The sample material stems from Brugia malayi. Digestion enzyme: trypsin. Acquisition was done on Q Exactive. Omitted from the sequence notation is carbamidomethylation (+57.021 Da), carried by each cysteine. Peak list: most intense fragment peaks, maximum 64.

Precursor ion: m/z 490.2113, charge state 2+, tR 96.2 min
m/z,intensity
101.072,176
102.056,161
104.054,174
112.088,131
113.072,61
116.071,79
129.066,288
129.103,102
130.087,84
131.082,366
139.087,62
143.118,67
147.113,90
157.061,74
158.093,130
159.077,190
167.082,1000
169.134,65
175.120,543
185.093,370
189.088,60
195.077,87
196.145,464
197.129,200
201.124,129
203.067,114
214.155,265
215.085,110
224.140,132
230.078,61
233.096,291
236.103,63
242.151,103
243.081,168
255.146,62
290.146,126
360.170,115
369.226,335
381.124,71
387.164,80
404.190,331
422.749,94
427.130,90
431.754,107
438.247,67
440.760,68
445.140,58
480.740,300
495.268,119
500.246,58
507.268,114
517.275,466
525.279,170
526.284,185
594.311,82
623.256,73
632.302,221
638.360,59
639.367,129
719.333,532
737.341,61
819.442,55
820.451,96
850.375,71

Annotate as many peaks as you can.
y1 +R (175.120); y2 +D (290.146); y3 +N (404.190); y4 +L (517.275); y5 +D (632.302); y6 +S (719.333); y6^2 (360.170); y7 +M (850.375); y1-17 (158.093); y3-17 (387.164); y4-17 (500.246); b2-18 (243.081); b4-18 (445.140); a1 (102.056); a2 (233.096); Imm-M (104.054); Imm-R-17 (112.088)

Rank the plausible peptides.
EMSDLNDR (99%)

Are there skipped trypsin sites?
No.

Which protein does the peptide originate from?
Uncharacterized protein (Bm12386, A0A4E9F1V6), residues 796 to 803 (other genes whose proteins hold it: 4).